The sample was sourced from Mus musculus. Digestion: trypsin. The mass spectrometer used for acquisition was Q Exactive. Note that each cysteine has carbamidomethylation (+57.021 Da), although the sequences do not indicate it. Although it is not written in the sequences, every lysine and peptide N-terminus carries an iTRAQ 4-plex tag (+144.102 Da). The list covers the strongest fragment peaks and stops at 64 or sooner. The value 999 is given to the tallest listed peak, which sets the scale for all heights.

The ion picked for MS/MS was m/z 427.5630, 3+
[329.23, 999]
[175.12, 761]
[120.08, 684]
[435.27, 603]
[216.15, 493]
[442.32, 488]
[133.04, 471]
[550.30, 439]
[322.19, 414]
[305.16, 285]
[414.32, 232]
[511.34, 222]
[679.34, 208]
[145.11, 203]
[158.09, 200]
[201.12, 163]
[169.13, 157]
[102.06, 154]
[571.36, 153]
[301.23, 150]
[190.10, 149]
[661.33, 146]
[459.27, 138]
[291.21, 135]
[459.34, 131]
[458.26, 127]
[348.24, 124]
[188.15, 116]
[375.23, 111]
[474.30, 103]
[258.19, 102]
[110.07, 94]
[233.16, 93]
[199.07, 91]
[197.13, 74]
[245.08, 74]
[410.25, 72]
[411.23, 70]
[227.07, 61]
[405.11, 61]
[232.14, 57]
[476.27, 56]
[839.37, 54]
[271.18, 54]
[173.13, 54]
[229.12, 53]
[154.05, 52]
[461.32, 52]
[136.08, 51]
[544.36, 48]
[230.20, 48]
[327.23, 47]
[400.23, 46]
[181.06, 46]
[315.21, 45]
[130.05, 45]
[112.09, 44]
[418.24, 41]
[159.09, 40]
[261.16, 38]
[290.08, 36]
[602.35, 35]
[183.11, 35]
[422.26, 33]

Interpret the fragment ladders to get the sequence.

In neutral form, the 3+ precursor at m/z 427.5630 has a mass of 1279.667 Da.

Take water plus a proton (19.018) as the start and read the y series from the C-terminus:
y1 175.12: +156.10 = R
y2 322.19: +147.07 = F
y3 435.27: +113.08 = L/I
y4 550.30: +115.03 = D
y5 679.34: +129.04 = E
y6 839.37: +160.03 = C(+57.02)
Delta mass, final y ion to intact peptide (MH+): 441.30 = unidentified residues

Starting from a proton (1.007), the b series reads from the N-terminus:
b1 216.15: +215.14 = A with the terminal +144.10
b2 329.23: +113.08 = L/I
b3 442.32: +113.09 = L/I
b4 602.35: +160.03 = C(+57.02)

Peptide match ALLCEDLFR; calc. mass 1279.672 Da. The mass differences alone cannot distinguish L from I.

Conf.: high
Annotated peaks:
m/z 329.23: b2
m/z 175.12: y1
m/z 120.08: imm F
m/z 435.27: y3
m/z 216.15: b1
m/z 442.32: b3
m/z 133.04: imm C(cam)
m/z 550.30: y4
m/z 322.19: y2
m/z 305.16: y2-17
m/z 414.32: a3
m/z 679.34: y5
m/z 145.11: intact tag
m/z 158.09: y1-17
m/z 201.12: int(DL-28)
m/z 102.06: imm E
m/z 301.23: a2
m/z 661.33: y5-18
m/z 188.15: a1
m/z 233.16: int(LF-28)
m/z 245.08: int(ED)
m/z 227.07: int(ED-18)
m/z 405.11: int(CED)
m/z 839.37: y6
m/z 229.12: int(DL)
m/z 112.09: imm R-17
m/z 418.24: y3-17
m/z 261.16: int(LF)
m/z 290.08: int(CE)
m/z 602.35: b4